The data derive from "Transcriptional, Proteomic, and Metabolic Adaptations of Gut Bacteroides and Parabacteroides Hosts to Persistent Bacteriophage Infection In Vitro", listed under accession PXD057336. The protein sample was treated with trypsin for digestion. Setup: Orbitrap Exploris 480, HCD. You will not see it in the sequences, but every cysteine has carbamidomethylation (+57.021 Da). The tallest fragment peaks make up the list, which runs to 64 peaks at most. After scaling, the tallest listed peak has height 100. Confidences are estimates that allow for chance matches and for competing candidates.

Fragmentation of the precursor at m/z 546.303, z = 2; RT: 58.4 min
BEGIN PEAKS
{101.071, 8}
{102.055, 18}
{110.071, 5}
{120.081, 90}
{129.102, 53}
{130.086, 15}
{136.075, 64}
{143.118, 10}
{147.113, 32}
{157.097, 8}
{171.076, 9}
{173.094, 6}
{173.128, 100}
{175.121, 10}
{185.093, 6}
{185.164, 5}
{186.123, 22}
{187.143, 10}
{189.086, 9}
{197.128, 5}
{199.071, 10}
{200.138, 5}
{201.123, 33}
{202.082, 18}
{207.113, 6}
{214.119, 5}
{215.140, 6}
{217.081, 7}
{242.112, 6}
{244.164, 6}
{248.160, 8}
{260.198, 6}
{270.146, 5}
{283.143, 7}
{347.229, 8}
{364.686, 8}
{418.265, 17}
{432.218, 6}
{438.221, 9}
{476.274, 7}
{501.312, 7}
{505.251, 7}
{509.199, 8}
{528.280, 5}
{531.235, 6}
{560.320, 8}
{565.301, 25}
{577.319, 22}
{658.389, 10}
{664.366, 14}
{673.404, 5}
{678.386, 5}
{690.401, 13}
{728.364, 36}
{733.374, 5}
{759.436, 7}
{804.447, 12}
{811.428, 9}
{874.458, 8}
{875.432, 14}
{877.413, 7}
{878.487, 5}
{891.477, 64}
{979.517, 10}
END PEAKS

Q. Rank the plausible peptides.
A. {"SLSNITDITK": "confident"}

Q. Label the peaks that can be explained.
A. {"173.13": "a2", "891.48": "y8", "129.10": "y1-H2O", "201.12": "b2", "147.11": "y1", "577.32": "y5", "130.09": "y1-NH3", "690.40": "y6", "804.45": "y7", "248.16": "y2", "874.46": "y8-NH3", "476.27": "y4", "270.15": "b3-H2O"}
Likely co-fragmented peptide: ESFYM[Oxidation]ASLK (2+), giving b2 217.08, y2 260.20, y3 347.23, y4 418.27, y5 565.30, y6 728.36, y7 875.43